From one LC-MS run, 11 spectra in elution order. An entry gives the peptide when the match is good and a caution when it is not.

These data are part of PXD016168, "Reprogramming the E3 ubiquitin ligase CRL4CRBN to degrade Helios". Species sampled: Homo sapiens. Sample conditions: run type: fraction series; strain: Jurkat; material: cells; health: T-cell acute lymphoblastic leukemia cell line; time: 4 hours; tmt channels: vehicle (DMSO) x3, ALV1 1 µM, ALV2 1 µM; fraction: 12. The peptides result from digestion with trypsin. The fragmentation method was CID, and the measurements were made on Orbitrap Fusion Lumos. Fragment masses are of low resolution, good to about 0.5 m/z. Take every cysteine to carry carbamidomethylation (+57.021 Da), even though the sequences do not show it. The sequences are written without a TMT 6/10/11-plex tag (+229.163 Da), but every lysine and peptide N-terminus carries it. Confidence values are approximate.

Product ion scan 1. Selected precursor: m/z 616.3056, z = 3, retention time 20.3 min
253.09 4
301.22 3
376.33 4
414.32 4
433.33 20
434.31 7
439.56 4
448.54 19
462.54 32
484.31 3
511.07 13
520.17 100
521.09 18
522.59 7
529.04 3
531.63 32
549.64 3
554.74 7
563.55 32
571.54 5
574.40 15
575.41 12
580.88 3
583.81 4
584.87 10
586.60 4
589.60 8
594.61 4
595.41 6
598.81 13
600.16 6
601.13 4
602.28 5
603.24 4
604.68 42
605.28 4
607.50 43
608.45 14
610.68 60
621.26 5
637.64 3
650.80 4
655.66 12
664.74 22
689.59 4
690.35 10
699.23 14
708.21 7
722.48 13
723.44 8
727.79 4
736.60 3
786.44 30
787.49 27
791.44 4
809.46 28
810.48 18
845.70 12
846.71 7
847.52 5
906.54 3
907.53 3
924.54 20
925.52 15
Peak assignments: 520.17 [b7^2] | 610.68 [p-18^3] | 607.50 [y4] | 563.55 [b8^2] | 462.54 [b6^2 or y7^2] | 531.63 [y8^2] | 786.44 [b5] | 809.46 [y6] | 664.74 [b10^2] | 433.33 [y2] | 924.54 [y7] | 810.48 [y6 isotope] | 574.40 [b3] | 925.52 [y7 isotope] | 608.45 [y4 isotope] | 722.48 [y5] | 723.44 [y5 isotope] | 434.31 [y2 isotope] | 791.44 [y6-18] | 376.33 [y1] | 414.32 [b2] | 301.22 [b1]
Hits:
1. ALCPDHDSDSSGK, 99%
PTMs: only the fixed ones | Protein: Zinc transporter ZIP6 (SLC39A6, Q13433)

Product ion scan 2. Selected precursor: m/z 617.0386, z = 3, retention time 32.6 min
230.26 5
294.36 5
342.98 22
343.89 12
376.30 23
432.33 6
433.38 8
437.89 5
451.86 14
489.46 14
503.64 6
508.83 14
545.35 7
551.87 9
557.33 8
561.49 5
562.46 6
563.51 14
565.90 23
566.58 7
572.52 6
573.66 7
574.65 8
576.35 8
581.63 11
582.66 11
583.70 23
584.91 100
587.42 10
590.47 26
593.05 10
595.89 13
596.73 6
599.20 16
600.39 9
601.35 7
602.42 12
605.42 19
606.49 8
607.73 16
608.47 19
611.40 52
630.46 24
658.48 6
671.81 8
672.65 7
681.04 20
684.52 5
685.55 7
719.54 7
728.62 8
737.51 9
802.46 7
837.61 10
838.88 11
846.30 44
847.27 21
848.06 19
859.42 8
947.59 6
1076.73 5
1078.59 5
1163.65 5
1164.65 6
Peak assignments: 611.40 [p-18^3] | 590.47 [y3] | 630.46 [b7^2] | 565.90 [b6^2] | 376.30 [y1] | 681.04 [b8^2] | 451.86 [b4^2] | 489.46 [y2] | 508.83 [b5^2] | 582.66 [y8^2] | 587.42 [b1] | 737.51 [b9^2] | 728.62 [b9-18^2] | 719.54 [y4] | 658.48 [a2] | 572.52 [y3-18] | 947.59 [y6] | 294.36 [b1^2] | 1163.65 [y8] | 1076.73 [y7]
Hits:
1. KVSENNETIK, 99%
PTMs: only the fixed ones | Protein: NK-tumor recognition protein (NKTR, P30414)

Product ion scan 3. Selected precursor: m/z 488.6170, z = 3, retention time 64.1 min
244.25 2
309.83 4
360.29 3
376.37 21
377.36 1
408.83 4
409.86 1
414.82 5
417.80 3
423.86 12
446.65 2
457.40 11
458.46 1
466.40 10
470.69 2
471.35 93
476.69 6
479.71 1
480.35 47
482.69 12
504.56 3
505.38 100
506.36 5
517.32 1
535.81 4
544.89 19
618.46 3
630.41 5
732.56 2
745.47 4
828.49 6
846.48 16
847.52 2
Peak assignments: 505.38 [y2] | 471.35 [b7-18^2] | 480.35 [b7^2] | 376.37 [y1] | 544.89 [b8^2] | 846.48 [b6] | 482.69 [p-18^3] | 423.86 [b6^2] | 828.49 [b6-18] | 630.41 [b4] | 506.36 [y2 isotope] | 414.82 [b6-18^2] | 745.47 [b5] | 408.83 [y5-18^2] | 535.81 [b8-18^2] | 309.83 [y3^2] | 417.80 [y5^2] | 618.46 [y3] | 360.29 [y4^2] | 847.52 [b6 isotope] | 517.32 [b3] | 377.36 [y1 isotope]
Hits:
1. ADTIDTIEK, 99%
PTMs: only the fixed ones | Protein: Ubiquitin carboxyl-terminal hydrolase 15 (USP15, Q9Y4E8)

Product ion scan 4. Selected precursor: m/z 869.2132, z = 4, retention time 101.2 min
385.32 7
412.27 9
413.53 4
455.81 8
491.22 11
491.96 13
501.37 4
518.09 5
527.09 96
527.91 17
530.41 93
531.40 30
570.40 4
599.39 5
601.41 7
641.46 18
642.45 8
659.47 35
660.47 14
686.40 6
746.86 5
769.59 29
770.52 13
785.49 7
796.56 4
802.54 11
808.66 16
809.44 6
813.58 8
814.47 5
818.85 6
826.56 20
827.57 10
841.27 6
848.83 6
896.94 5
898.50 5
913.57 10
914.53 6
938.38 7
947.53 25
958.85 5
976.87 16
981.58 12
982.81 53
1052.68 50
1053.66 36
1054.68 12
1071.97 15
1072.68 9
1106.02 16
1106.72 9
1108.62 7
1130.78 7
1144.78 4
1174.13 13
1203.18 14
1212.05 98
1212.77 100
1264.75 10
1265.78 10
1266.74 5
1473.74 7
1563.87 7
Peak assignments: 1212.05 [y26^2] | 527.09 [b10^2] | 530.41 [y3] | 1052.68 [b10] | 1053.66 [b10 isotope] | 659.47 [b5] | 531.40 [y3 isotope] | 769.59 [y6] | 826.56 [y7] | 641.46 [b5-18] | 1106.02 [y24^2] | 660.47 [b5 isotope] | 770.52 [y6 isotope] | 981.58 [b9] | 913.57 [y8] | 1264.75 [b12] | 1265.78 [b12 isotope] | 827.57 [y7 isotope] | 412.27 [b2-18] | 455.81 [b8^2] | 642.45 [b5-18 isotope] | 813.58 [b7] | 385.32 [y6^2] | 785.49 [a7] | 601.41 [y4] | 914.53 [y8 isotope] | 501.37 [b3] | 570.40 [b4-18]
Hits:
1. VTASAPGPAAPDPPGTGASGATVVSGSASGPAAPGK, 90%
PTMs: only the fixed ones | Protein: Transcription initiation factor TFIID subunit 5 (TAF5, Q15542)

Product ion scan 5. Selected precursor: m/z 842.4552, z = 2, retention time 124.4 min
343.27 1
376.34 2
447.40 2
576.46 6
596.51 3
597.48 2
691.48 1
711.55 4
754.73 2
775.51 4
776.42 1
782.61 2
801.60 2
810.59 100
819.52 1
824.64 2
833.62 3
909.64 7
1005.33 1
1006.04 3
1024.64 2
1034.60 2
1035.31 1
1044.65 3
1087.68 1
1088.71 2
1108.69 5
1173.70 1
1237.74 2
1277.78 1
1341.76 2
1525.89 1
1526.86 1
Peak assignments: 909.64 [y6] | 576.46 [y3] | 1108.69 [b8] | 775.51 [b5] | 833.62 [p-18^2] | 447.40 [y2] | 376.34 [y1] | 1237.74 [b9] | 776.42 [b5 isotope] | 691.48 [y4]
Hits:
1. LGM(+15.99)IDAFDEAK, 99%
PTMs: oxidation on M3 | Protein: Serpin B8 (SERPINB8, P50452)

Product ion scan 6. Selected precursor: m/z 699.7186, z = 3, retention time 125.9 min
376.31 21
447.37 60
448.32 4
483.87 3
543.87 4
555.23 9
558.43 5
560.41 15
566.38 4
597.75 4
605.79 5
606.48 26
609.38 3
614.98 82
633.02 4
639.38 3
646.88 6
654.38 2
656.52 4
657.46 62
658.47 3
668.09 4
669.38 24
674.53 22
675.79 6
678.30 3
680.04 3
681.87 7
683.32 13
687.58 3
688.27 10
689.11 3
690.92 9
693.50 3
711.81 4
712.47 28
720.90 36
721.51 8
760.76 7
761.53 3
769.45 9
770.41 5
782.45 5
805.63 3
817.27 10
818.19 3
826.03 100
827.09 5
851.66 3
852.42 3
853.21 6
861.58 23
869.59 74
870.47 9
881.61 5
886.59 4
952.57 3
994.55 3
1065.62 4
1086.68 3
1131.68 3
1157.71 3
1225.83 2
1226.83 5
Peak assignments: 826.03 [b13^2] | 614.98 [y9^2] | 869.59 [b6] | 657.46 [b4] | 447.37 [y2] | 720.90 [y11^2] | 861.58 [b14^2] | 674.53 [y4] | 376.31 [y1] | 560.41 [y3] | 769.45 [b12^2] | 870.47 [b6 isotope] | 646.88 [b10^2] | 558.43 [b3] | 656.52 [y4-18] | 566.38 [y8^2] | 448.32 [y2 isotope] | 805.63 [y5] | 483.87 [b7^2] | 658.47 [b4 isotope] | 1131.68 [y8]
Hits:
1. LSQVPDPPDNMNLAK, 99%
PTMs: only the fixed ones | Protein: Spindle and centriole-associated protein 1 (SPICE1, Q8N0Z3)

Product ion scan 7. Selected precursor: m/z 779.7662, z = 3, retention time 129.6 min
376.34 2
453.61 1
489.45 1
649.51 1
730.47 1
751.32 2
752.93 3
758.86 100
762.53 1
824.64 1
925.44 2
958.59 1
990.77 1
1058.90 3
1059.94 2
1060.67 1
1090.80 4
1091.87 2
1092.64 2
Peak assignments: no assignments
Hits:
1. EVNLRPQM(+15.99)SQFLCLK, 90%
PTMs: oxidation on M8 | Protein: Proto-oncogene vav (VAV1, P15498)

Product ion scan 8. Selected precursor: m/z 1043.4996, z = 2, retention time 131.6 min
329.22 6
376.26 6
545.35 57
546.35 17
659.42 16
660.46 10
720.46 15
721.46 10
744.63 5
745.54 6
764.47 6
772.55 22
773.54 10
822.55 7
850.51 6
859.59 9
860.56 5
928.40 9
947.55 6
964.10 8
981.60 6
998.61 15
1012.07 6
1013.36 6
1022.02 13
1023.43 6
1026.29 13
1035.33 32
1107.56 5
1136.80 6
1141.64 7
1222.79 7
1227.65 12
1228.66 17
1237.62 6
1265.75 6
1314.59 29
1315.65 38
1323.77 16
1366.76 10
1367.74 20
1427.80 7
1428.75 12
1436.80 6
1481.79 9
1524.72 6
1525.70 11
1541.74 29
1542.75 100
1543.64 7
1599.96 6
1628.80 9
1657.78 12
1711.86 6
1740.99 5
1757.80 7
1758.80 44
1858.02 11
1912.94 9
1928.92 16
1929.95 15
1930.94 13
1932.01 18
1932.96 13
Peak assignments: 545.35 [b3] | 1314.59 [y11] | 1541.74 [y13] | 772.55 [b5] | 546.35 [b3 isotope] | 659.42 [b4] | 720.46 [y6] | 1227.65 [y10] | 1366.76 [b10] | 773.54 [b5 isotope] | 859.59 [b6] | 928.40 [b7-18] | 1427.80 [y12] | 1757.80 [y15] | 329.22 [b1] | 1524.72 [y13-17] | 1237.62 [b9] | 744.63 [a5] | 860.56 [b6 isotope]
Hits:
1. VTDNISSCMENFNLGR, 90%
PTMs: only the fixed ones | Protein: tRNA (32-2'-O)-methyltransferase regulator THADA (THADA, Q6YHU6)

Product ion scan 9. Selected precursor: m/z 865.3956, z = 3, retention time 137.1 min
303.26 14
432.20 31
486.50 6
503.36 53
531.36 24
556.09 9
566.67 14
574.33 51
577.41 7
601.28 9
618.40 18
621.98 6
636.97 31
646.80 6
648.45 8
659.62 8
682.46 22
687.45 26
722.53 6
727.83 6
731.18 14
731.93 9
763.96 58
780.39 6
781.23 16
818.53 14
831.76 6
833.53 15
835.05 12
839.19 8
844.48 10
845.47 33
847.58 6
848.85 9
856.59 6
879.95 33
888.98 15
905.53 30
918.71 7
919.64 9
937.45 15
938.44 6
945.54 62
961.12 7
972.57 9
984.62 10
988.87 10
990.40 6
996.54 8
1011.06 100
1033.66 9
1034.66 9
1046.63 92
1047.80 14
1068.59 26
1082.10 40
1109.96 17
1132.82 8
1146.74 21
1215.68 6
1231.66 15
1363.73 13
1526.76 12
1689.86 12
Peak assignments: 1011.06 [b15^2] | 1046.63 [b16^2] | 945.54 [b14-18^2] | 763.96 [b11^2] | 503.36 [y4] | 574.33 [y5] | 1082.10 [y18^2 or b17^2] | 845.47 [b12^2] | 879.95 [b13-18^2] | 432.20 [y3] | 905.53 [y8] | 1068.59 [y9] | 687.45 [y6] | 531.36 [b3] | 682.46 [b10^2] | 1146.74 [b18^2] | 618.40 [b4] | 888.98 [b13^2] | 1231.66 [y10] | 303.26 [y2] | 818.53 [y7] | 1363.73 [b10] | 1689.86 [b12] | 1526.76 [b11] | 844.48 [b6] | 988.87 [y16^2] | 731.93 [y12^2] | 972.57 [b7] | 646.80 [b9^2]
Hits:
1. AMVSPEQCCAYYSMIAAEQR, 99%
PTMs: only the fixed ones | Protein: Transcription initiation factor TFIID subunit 1 (TAF1, P21675)

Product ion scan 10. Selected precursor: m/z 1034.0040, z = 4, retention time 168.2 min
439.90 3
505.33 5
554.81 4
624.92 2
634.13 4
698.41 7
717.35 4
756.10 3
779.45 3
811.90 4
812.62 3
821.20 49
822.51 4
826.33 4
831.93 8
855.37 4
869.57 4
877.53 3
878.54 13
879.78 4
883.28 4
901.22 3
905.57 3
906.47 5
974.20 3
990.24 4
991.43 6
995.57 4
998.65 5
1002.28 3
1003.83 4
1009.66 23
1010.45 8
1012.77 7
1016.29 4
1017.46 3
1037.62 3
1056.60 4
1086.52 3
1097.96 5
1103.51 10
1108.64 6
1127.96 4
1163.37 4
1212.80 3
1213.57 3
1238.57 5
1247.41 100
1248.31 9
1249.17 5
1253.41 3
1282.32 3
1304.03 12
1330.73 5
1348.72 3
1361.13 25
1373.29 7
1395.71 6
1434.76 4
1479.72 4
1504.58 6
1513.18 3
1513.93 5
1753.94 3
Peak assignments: 1247.41 [y23^2] | 821.20 [b13^2] | 1361.13 [y25^2] | 1009.66 [b7] | 878.54 [b6] | 1304.03 [y24^2] | 831.93 [y23^3] | 1395.71 [b11-18] | 1108.64 [b8] | 779.45 [b5]
Hits:
1. NANSYVMVGTFNLPSDGSAVDVHINM(+15.99)EQAPIQSEPR, 90%
PTMs: oxidation on M26 | Protein: Large proline-rich protein BAG6 (BAG6, P46379)

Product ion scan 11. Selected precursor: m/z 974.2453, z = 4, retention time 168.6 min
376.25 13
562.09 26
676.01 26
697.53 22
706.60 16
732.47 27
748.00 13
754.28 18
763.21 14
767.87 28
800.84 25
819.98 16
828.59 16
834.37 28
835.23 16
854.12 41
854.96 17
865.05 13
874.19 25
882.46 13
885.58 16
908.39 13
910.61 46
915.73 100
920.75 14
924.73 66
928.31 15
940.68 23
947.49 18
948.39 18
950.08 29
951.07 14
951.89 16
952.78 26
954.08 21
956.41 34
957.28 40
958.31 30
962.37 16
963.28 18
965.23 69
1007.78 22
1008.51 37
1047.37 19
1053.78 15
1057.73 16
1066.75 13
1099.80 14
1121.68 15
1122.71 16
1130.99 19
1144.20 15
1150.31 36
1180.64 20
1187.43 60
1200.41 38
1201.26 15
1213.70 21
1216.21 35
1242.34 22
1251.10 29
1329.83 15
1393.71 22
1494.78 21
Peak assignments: 1200.41 [b19^2] | 1216.21 [y20^2] | 1251.10 [b20^2] | 767.87 [b11^2] | 732.47 [b10^2] | 676.01 [b9^2] | 940.68 [y6] | 1242.34 [b20-18^2] | 697.53 [y10^2] | 1393.71 [y10] | 1213.70 [b8] | 1494.78 [y11] | 1180.64 [y19^2] | 1130.99 [b28^3 or y28-18^3] | 706.60 [y4] | 1053.78 [y7] | 1144.20 [b18^2] | 763.21 [b18^3] | 882.46 [b13^2] | 748.00 [y11^2 or y18-18^3] | 376.25 [y1]
Hits:
1. QQIEELENHLATQANNSHITPQDLSM(+15.99)AMQK, 75%
2. QQIEELENHLATQANNSHITPQDLSMAM(+15.99)QK, 15%
The site of the modification is ambiguous.
Protein: Nucleoporin p58/p45 (NUP58, Q9BVL2)